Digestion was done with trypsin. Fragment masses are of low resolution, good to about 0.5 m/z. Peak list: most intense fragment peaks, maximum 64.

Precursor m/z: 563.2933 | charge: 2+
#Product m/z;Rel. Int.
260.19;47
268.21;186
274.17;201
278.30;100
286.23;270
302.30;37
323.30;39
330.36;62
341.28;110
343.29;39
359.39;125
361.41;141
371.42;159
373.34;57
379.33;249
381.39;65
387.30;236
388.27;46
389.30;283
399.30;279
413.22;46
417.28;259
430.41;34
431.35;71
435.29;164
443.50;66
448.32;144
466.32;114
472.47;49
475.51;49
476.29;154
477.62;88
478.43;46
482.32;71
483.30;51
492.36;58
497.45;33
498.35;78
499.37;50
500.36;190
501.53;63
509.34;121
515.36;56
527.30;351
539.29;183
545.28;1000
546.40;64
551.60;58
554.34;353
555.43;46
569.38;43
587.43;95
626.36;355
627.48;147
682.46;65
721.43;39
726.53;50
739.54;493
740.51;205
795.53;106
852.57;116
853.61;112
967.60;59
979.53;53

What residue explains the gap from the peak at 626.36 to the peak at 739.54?
The step is 113.18; leucine or isoleucine (L/I) has residue mass 113.08 and matches it.

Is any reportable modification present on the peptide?
None.

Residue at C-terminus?
Lysine (K).

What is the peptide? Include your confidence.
{"TGDILSGTAYK": 0.99}

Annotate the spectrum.
274.17 is b3; 361.41 is y7-18^2; 381.39 is y3; 387.30 is b4; 388.27 is b4 13C; 500.36 is b5; 501.53 is b5 13C; 539.29 is y5; 554.34 is precursor-18^2; 569.38 is b6-18; 587.43 is b6; 626.36 is y6; 627.48 is y6 13C; 721.43 is y7-18; 739.54 is y7; 740.51 is y7 13C; 852.57 is y8; 967.60 is y9; 979.53 is b10

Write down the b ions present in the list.
b3, b4, b5, b6 and b10.